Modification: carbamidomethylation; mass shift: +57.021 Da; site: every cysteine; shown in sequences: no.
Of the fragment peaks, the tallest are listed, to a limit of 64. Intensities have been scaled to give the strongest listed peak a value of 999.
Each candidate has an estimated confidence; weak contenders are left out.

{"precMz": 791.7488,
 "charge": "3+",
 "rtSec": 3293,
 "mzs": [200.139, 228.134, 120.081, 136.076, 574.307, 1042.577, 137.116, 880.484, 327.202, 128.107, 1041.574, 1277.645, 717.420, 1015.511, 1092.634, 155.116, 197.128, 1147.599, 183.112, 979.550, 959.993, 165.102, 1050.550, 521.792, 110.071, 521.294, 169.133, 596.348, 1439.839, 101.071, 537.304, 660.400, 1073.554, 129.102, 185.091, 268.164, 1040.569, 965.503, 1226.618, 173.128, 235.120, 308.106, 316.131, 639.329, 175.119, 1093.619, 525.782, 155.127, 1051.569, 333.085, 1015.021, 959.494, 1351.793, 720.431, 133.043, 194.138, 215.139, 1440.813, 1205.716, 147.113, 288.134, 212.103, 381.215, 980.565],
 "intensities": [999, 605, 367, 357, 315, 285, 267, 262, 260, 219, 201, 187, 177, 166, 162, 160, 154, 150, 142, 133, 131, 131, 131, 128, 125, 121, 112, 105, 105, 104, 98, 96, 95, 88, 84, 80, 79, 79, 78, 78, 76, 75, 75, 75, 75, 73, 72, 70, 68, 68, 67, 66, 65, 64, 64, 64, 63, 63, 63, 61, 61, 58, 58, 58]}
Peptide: NLVQCGDFPHLLVYGPSGAGK(+8.01)K(+8.01) - 99%
Modified residues: a heavy SILAC label on K21 and a heavy SILAC label on K22; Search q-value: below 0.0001; Protein match: Replication factor C subunit 3 (RFC3, P40938); Location: 28-49; Protein's organism: Homo sapiens
Peak assignments: 155.127 (y1) | 660.400 (y7) | 717.420 (y8) | 880.484 (y9) | 979.550 (y10) | 1092.634 (y11) | 1205.716 (y12) | 1439.839 (y14) | 959.993 (y18(2+)) | 1073.554 (y20(2+)) | 228.134 (b2) | 327.202 (b3) | 137.116 (y1-H2O) | 1015.021 (y19-H2O(2+)) | 1015.511 (y19-NH3(2+)) | 200.139 (a2) | 185.091 (int. PS) | 194.138 (int. GK(+8.01)) | 235.120 (int. PH) | 333.085 (int. CGD) | 101.071 (imm. Q) | 110.071 (imm. H) | 120.081 (imm. F) | 133.043 (imm. C(cam)) | 136.076 (imm. Y)

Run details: The sample analysed here came from Homo sapiens. Sample conditions: strain: HEK293T; material: nuclear extract pull-down; extract: mononucleosome pull-down, in-gel digest; bait: H2AK119ub1 mononucleosome and unmodified H2A mononucleosome mixed. enzyme=trypsin. The fragmentation method was HCD, and the measurements were made on Q Exactive.